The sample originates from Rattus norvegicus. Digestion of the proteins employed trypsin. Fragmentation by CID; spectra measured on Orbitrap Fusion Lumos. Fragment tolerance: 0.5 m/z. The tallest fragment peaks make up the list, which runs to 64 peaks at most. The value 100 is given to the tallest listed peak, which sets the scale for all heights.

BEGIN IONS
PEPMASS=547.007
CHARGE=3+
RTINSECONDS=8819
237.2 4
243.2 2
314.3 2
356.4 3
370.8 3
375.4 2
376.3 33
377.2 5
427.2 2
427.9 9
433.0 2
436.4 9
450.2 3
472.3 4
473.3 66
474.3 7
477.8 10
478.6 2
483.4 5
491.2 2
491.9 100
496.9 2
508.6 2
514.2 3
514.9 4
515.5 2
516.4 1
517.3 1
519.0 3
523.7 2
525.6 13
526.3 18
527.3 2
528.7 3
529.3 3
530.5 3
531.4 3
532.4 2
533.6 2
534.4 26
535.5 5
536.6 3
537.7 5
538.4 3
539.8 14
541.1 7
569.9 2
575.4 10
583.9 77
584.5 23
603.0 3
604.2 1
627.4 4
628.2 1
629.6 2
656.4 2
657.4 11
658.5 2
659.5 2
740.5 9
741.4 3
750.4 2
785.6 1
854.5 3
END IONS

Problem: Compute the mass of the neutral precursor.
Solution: Taking the proton mass 1.00728 off the m/z and then multiplying by 3 gives 1637.999 Da.

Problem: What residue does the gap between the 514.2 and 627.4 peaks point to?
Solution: A difference of 113.2 is observed; it matches leucine or isoleucine (L/I), residue mass 113.1.

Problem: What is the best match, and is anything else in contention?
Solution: (+229.16)-FHLLNQIAPK(+229.16)
Confidence: high, 99%

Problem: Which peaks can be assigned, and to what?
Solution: 237.2 y2 2+ | 370.8 b4 2+ | 376.3 y1 | 427.9 b5 2+ | 450.2 y6 2+ | 473.3 y2 | 474.3 y2 13C | 491.9 b6 2+ | 514.2 b2 | 526.3 y3-H2O | 539.8 b7-NH3 2+ or b7-H2O 2+ | 583.9 b8 2+ | 627.4 b3 | 628.2 b3 13C | 657.4 y4 | 658.5 y4 13C | 740.5 b4 | 741.4 b4 13C | 854.5 b5

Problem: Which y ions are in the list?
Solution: y1, y2, y4 and y6.

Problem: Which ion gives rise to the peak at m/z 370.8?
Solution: The ion b4 2+ gives the peak at m/z 370.8; it corresponds to the first 4 residues (FHLL), charge 2+.